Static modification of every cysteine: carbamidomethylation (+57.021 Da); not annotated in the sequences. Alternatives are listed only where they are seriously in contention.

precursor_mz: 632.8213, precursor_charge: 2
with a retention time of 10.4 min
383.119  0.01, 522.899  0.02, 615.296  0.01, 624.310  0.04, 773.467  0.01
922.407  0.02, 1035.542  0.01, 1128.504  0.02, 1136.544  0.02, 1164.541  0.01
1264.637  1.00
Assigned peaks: 922.41 = y8; 1136.54 = y10; 624.31 = prec-NH3 2+
Assignment: KTLDELEDSSK
Estimated probability: 60%
Observed mass: 1263.628 Da

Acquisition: Material from Phytophthora nicotianae was analysed. Sample details: material: zoospore flagella membrane fraction; time: zoospore stage; medium: V8 liquid medium, then 2% water agar for 7 days, zoospores released in water; extract: membrane-enriched (Mem-PER), SDS-PAGE gel band in-gel tryptic digest. Enzyme used for proteolysis: trypsin. The instrument was timsTOF Pro.